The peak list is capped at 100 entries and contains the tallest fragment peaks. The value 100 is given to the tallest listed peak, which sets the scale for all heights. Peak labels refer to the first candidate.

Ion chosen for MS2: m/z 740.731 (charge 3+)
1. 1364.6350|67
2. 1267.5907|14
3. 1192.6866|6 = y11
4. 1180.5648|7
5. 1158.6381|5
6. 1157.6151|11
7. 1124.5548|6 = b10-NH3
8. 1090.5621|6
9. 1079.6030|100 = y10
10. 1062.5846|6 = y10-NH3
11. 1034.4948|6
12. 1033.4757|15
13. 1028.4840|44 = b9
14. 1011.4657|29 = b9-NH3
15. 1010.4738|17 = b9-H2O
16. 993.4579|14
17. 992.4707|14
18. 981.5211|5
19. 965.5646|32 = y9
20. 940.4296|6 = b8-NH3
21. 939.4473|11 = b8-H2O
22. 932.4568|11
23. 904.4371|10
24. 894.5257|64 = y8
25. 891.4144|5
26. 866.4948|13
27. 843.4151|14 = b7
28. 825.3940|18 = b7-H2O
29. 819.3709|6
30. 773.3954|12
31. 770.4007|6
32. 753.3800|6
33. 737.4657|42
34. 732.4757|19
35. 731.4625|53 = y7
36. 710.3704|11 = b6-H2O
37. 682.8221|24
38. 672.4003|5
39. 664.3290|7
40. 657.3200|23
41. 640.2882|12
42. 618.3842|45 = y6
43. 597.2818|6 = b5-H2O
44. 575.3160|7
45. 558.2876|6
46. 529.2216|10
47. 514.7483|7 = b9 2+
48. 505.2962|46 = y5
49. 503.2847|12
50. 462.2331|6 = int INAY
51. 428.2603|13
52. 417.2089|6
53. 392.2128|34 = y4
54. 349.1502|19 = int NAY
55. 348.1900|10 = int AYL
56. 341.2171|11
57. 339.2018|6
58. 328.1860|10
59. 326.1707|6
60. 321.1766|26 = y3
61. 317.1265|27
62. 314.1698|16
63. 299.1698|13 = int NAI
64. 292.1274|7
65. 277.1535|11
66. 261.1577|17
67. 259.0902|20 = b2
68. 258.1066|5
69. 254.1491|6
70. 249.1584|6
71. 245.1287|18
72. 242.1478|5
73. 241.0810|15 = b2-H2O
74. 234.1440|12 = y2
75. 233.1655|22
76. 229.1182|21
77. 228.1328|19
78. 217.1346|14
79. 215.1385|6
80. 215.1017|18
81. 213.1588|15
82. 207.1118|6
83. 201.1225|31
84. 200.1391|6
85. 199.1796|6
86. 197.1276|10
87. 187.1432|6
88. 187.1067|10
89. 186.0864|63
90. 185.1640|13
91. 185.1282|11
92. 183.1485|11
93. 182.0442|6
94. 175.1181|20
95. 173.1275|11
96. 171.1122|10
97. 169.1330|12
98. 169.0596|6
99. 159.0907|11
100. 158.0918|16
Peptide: EEIKDLDNAINAYLLLASSK
Match probability: 99%
Other possibilities: none found
Elemental formula: C98H162N24O34; Cleavages seen: 12 of 19; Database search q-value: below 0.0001; Protein match: U3 small nucleolar RNA-associated protein 10 (UTP10, P42945); Residues: 89-108; Residues the ladder does not order: I3-D7, N8-A9, S19-K20

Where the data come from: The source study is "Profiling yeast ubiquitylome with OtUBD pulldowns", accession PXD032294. Sample organism: Saccharomyces cerevisiae. Sample details: material: whole cell lysate, affinity pulldown eluate; medium: YPD; time: mid-exponential phase. Digestion was done with trypsin. The instrument was Q Exactive.